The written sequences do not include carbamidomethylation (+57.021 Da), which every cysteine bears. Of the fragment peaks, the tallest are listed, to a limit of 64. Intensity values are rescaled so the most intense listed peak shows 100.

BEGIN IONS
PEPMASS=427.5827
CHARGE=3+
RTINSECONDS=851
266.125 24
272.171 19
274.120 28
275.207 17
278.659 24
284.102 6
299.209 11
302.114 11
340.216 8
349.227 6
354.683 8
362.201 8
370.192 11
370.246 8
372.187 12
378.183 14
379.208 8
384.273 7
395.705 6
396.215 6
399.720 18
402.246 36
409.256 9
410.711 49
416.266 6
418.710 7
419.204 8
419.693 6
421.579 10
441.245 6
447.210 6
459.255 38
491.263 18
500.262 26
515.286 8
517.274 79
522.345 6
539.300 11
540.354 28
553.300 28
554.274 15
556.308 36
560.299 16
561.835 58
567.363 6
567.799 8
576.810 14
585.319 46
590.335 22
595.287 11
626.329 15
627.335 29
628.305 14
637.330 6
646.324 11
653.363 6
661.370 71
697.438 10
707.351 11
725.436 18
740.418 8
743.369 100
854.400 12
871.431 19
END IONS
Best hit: GTSLRPIPPGASK, probability 90%
Molecular formula: C56H97N17O17; Precursor error: +1.1 ppm; Intensity explained: 18%; Bond coverage: 5 of 12; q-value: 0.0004; Protein: YdhG-like domain-containing protein (MXAN_1684, Q1DBN7); Position in protein: 148-160; Observed mass: 1279.726 Da
Interpreted peaks:
561.84	y11++
459.26	y5+
556.31	y6+
278.66	y6++
725.44	b7+
421.58	prec-H2O+++
697.44	a7+
515.29	b5+
362.20	y4+
441.25	y5-H2O+

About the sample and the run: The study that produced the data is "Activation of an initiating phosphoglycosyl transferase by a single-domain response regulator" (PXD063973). Origin (species): Myxococcus xanthus DK 1622. Experimental condition: strain: DK1622 background; material: cells. The digestion used trypsin. Fragmentation was carried out by HCD, with Orbitrap Exploris 480 as the instrument.